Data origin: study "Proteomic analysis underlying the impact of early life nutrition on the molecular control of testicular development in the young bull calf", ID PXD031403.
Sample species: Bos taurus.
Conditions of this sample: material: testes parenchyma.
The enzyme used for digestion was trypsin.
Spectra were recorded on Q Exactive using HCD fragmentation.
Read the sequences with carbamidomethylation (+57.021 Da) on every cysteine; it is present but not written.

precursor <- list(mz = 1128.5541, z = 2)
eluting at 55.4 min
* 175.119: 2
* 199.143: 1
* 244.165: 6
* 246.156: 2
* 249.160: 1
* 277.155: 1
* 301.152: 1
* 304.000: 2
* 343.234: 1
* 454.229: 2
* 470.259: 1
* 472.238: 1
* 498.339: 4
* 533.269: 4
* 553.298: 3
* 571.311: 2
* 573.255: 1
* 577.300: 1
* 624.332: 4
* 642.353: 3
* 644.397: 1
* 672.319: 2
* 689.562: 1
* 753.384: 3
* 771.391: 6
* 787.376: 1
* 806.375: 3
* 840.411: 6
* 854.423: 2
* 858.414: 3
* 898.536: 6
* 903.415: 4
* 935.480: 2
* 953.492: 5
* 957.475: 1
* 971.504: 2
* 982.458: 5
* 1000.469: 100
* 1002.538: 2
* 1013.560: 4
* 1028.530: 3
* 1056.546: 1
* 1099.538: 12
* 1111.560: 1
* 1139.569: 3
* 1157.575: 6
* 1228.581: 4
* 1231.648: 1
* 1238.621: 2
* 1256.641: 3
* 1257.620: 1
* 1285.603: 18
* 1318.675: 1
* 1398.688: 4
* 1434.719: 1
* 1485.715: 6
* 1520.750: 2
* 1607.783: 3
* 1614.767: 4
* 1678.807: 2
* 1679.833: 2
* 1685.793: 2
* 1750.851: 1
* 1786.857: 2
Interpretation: VVAEATAESLGEVPPGTDSAEAR
Confidence: very high
Other candidates: -
Modified residues: none | Chemical formula: C94H154N26O38 | Bond coverage: 15 of 22 | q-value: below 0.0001 | Taxon: Bos taurus
Labelled peaks: {"175.119": "y1", "199.143": "b2", "246.156": "y2", "470.259": "b5", "533.269": "y5", "553.298": "b6-H2O", "571.311": "b6", "624.332": "b7-H2O", "642.353": "b7", "753.384": "b8-H2O", "771.391": "b8", "806.375": "y8", "840.411": "b9-H2O", "858.414": "b9", "903.415": "y9", "953.492": "b10-H2O", "971.504": "b10", "982.458": "y10-H2O", "1000.469": "y10", "1028.530": "b11", "1099.538": "y11", "1139.569": "b12-H2O", "1157.575": "b12", "1228.581": "y12", "1238.621": "b13-H2O", "1256.641": "b13", "1285.603": "y13", "1398.688": "y14", "1485.715": "y15", "1614.767": "y16", "1685.793": "y17", "1786.857": "y18"}